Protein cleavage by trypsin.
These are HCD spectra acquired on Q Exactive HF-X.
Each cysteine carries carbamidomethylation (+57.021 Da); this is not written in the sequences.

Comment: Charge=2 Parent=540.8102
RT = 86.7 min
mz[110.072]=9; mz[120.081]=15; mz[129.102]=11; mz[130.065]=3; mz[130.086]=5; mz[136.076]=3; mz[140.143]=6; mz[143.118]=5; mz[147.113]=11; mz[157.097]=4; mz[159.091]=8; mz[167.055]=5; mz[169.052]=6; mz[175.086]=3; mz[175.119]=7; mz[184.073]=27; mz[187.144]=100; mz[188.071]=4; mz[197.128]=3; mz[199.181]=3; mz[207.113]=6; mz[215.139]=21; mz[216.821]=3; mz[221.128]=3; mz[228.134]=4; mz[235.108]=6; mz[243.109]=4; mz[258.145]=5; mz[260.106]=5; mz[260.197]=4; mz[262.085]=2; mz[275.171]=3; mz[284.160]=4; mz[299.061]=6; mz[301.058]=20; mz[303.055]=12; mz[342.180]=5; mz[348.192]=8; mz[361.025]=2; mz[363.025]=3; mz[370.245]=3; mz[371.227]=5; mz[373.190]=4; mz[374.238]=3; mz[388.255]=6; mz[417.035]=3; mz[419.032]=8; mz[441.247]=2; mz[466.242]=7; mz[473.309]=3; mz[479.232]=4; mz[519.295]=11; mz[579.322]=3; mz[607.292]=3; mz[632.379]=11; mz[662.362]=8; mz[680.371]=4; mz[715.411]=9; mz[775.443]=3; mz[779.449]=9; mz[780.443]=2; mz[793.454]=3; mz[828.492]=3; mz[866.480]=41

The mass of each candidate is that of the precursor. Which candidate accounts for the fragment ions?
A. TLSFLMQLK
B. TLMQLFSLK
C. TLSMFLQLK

Answer: A
Matched fragment ions of the b and y series: 8 for A, 4 for B and 6 for C.

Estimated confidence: confident
Peak labels: imm(F) at 120.081 | y1-H2O at 129.102 | y1-NH3 at 130.086 | y1 at 147.113 | a2 at 187.144 | b2-H2O at 197.128 | int(SF-CO) at 207.113 | b2 at 215.139 | int(SF) at 235.108 | int(MQ) at 260.106 | y2 at 260.197 | b3-H2O at 284.160 | int(LSF) at 348.192 | y3-H2O at 370.245 | y3-NH3 at 371.227 | int(LMQ) at 373.190 | y3 at 388.255 | int(SFLM) at 479.232 | y4 at 519.295 | y5 at 632.379 | y6 at 779.449 | y7 at 866.480